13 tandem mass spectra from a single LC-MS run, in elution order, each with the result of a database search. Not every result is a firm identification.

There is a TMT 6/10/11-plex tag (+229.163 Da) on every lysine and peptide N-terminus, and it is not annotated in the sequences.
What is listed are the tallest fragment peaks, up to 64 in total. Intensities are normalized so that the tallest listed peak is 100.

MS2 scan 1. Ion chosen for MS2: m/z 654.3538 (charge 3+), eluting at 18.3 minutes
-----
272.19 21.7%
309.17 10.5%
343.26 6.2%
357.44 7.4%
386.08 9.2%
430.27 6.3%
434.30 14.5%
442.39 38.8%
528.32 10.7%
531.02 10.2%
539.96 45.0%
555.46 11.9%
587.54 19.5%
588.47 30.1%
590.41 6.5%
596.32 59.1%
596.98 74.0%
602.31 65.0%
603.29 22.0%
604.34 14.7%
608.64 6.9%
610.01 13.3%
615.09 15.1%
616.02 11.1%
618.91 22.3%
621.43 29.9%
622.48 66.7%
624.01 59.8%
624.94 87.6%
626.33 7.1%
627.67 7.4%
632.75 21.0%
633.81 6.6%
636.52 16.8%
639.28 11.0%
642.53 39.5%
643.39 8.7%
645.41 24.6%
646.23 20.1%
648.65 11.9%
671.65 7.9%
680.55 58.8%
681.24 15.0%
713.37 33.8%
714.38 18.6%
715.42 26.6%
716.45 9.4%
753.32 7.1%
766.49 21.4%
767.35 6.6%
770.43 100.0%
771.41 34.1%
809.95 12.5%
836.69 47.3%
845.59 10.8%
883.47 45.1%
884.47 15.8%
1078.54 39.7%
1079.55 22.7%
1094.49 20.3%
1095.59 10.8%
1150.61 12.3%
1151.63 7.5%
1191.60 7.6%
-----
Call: no peptide assigned
Observed mass: 1960.040 Da

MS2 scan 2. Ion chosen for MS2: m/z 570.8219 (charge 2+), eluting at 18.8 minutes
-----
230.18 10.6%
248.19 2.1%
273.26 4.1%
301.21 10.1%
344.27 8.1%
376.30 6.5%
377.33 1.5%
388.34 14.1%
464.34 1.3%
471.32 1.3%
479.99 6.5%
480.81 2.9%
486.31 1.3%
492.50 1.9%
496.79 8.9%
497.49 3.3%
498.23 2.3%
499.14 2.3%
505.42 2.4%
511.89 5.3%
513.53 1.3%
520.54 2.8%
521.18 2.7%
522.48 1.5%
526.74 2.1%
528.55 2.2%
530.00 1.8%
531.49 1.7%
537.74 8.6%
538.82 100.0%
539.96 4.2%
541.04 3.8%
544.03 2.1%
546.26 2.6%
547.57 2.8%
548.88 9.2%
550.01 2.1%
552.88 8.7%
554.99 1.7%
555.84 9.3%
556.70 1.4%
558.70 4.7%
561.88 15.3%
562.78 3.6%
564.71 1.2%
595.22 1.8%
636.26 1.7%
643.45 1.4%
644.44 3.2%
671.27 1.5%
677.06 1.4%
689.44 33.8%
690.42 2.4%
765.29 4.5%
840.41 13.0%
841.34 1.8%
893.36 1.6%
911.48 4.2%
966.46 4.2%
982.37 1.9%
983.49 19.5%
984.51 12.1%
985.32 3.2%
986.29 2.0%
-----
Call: unidentified
Observed mass: 1139.629 Da

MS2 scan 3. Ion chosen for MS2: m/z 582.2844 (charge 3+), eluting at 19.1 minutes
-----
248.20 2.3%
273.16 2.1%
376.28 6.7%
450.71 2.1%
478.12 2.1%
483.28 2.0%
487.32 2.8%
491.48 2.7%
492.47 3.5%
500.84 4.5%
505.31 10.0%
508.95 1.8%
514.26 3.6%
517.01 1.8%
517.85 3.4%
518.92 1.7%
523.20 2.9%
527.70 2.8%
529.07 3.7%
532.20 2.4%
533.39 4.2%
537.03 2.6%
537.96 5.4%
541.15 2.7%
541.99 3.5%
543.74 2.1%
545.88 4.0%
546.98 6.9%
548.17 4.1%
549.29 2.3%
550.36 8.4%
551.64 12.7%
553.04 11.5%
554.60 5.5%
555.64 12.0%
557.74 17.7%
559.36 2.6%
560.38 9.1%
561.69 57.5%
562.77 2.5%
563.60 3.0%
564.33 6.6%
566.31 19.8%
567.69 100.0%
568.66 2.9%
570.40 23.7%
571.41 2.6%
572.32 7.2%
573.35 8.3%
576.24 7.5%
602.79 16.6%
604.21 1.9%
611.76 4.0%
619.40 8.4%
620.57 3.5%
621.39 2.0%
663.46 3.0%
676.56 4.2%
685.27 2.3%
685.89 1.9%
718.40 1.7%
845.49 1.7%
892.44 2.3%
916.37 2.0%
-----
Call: unknown
Observed mass: 1743.831 Da

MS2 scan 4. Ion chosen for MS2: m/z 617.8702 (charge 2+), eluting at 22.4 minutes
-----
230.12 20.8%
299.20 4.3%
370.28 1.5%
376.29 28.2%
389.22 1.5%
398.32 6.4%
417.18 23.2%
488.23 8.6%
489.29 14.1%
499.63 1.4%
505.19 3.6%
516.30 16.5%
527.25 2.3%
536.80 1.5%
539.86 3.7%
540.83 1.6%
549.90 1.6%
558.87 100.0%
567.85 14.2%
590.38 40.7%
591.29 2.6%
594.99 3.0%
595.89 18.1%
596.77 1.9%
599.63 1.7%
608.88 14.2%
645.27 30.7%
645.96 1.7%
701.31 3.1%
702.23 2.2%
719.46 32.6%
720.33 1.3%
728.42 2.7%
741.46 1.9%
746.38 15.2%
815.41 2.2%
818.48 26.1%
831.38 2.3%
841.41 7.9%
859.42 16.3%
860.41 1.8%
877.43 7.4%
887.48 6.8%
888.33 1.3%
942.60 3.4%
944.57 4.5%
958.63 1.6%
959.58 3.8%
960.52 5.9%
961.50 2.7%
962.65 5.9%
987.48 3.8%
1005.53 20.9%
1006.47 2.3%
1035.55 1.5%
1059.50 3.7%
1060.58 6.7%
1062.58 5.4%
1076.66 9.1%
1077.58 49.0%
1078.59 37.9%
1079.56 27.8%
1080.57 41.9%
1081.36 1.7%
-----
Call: no peptide assigned
Observed mass: 1233.726 Da

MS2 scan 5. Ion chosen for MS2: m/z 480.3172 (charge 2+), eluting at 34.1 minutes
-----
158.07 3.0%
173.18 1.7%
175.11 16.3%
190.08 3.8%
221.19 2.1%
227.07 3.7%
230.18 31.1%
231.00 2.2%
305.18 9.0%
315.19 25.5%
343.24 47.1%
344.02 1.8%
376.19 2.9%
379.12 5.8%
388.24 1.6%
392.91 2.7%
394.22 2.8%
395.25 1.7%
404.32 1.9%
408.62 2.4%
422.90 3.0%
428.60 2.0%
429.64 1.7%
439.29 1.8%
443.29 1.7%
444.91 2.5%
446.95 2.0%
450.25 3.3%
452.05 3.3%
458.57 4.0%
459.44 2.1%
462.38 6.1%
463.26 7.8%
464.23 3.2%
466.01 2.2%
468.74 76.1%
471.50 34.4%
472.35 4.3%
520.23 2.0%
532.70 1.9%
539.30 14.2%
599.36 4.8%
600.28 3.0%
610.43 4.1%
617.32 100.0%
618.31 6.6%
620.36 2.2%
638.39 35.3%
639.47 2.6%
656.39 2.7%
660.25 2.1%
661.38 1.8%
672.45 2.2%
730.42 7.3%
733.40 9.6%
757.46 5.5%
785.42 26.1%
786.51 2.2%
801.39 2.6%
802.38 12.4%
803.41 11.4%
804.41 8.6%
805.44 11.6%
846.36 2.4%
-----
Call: not identified
Observed mass: 958.620 Da

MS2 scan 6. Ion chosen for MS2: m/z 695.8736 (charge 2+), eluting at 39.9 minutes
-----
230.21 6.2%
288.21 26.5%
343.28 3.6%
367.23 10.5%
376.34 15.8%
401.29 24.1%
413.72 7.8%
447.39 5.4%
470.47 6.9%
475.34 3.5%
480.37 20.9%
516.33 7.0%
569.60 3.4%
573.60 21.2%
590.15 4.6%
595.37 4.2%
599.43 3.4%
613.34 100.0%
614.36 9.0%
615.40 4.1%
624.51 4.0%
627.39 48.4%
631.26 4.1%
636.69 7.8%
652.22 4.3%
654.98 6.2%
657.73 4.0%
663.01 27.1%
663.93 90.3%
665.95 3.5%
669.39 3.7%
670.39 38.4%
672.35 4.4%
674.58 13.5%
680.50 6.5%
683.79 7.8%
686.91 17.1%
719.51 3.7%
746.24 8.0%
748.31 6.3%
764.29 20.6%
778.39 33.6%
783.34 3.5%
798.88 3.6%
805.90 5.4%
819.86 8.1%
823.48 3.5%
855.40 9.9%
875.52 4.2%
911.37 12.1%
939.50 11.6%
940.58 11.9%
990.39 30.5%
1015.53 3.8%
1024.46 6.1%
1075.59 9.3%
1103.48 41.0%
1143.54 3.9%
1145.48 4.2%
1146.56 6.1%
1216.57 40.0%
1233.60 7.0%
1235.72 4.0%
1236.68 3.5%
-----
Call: no peptide assigned
Observed mass: 1389.733 Da

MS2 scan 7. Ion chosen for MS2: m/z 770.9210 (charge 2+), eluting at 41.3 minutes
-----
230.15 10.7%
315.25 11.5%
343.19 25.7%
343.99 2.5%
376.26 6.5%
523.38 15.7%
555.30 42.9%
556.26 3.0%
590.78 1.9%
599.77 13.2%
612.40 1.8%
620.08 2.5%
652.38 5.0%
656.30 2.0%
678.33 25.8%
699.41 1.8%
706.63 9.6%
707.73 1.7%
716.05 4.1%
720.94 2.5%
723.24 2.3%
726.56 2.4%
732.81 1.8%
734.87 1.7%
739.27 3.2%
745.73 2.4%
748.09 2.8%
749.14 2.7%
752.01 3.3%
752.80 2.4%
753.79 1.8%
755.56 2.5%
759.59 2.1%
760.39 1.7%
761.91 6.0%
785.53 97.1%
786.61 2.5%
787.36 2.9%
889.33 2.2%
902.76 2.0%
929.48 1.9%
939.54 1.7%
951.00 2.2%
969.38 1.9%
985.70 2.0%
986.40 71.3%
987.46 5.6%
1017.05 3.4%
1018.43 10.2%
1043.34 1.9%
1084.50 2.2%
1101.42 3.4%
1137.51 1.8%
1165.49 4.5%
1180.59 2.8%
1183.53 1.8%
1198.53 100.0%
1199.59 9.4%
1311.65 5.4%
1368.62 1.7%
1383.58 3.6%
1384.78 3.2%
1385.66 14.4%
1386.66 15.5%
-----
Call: no reliable match
Observed mass: 1539.827 Da

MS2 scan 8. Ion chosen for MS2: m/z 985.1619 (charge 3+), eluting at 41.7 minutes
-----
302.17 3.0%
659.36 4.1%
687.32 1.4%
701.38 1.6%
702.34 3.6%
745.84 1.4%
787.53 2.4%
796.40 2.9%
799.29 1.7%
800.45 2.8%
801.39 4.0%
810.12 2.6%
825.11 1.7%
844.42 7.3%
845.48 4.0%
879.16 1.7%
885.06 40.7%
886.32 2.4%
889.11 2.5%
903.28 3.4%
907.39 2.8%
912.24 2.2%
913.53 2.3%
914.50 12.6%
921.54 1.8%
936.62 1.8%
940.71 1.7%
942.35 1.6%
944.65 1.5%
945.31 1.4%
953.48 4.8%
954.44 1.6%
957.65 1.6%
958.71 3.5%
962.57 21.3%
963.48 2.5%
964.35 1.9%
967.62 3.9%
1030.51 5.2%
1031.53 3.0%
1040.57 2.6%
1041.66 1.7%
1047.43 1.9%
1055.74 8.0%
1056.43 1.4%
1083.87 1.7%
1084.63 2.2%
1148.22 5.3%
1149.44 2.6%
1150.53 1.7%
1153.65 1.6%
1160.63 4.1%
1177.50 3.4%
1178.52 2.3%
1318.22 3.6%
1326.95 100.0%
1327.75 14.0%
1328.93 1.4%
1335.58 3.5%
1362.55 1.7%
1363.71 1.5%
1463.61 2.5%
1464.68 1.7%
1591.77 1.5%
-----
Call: unknown
Observed mass: 2952.464 Da

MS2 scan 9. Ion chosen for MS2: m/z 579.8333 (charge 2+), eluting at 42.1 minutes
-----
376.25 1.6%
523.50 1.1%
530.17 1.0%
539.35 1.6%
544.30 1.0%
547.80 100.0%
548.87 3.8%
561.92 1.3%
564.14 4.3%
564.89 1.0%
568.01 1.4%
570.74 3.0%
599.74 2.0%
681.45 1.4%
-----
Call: not identified
Observed mass: 1157.652 Da

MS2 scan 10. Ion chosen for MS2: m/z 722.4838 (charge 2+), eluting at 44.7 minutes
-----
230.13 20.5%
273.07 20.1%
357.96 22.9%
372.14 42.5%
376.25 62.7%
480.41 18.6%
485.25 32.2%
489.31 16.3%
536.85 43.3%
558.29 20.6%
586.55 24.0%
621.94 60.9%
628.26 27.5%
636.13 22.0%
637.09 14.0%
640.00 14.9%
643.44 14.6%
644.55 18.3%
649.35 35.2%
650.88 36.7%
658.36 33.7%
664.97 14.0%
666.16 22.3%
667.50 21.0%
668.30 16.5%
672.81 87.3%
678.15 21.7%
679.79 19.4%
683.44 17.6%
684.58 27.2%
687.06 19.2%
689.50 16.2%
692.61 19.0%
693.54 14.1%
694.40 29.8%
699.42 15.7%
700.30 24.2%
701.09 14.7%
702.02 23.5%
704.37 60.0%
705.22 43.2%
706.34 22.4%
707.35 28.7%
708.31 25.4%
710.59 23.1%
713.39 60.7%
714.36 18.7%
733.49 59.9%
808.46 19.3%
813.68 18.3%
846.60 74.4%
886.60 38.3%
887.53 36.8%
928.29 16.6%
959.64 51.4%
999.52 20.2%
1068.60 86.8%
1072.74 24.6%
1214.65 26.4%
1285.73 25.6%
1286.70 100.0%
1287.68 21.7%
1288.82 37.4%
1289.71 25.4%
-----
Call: unknown
Observed mass: 1442.953 Da

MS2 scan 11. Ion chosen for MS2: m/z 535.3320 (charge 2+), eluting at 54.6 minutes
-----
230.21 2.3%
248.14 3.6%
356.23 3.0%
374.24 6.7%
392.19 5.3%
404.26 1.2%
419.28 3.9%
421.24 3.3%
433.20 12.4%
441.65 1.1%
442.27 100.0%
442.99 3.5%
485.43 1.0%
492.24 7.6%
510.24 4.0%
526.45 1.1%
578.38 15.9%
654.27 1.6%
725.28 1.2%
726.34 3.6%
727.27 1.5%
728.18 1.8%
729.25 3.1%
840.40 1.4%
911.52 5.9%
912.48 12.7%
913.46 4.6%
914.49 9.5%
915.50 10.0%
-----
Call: no peptide assigned
Observed mass: 1068.649 Da

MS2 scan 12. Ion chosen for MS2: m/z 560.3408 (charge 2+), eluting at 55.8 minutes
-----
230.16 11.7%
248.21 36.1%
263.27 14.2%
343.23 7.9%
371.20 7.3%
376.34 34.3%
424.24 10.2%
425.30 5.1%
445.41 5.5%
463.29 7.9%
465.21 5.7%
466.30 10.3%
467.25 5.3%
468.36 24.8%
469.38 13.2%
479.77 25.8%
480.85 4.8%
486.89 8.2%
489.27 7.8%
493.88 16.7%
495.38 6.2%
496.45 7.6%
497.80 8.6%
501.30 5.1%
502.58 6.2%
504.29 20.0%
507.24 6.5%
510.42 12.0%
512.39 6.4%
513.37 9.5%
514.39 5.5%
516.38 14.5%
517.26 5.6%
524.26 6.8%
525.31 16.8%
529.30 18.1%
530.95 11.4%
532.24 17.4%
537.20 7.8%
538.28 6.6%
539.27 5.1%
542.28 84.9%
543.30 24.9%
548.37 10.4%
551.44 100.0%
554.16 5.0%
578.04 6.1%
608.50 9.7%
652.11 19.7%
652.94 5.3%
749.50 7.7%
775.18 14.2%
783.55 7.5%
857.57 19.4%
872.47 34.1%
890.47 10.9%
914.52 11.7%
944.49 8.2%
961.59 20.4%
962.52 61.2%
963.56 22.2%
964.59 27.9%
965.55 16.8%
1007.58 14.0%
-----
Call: unknown
Observed mass: 1118.667 Da

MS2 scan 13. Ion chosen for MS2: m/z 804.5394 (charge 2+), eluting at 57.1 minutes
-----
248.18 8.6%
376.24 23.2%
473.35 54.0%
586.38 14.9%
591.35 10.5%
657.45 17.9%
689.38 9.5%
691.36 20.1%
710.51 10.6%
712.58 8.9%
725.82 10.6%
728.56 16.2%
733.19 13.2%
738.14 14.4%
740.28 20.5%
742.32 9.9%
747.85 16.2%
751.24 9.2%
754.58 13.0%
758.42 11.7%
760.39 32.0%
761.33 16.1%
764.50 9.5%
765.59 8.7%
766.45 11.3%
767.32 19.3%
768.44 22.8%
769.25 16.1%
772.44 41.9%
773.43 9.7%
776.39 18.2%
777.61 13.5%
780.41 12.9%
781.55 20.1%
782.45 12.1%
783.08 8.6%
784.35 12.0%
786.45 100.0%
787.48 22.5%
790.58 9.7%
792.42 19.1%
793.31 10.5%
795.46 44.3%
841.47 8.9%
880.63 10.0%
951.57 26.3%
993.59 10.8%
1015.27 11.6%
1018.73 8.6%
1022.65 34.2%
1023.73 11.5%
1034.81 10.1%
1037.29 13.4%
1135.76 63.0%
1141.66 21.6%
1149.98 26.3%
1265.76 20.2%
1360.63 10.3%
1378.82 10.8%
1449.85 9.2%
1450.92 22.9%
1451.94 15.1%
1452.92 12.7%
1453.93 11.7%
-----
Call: unknown
Observed mass: 1607.064 Da

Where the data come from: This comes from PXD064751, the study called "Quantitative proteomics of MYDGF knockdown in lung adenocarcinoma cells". The sample was obtained from Homo sapiens. Cleavage enzyme: trypsin. Tandem mass spectra were obtained on Orbitrap Fusion Lumos by means of CID fragmentation. Expect fragment mass errors of up to 0.5 m/z.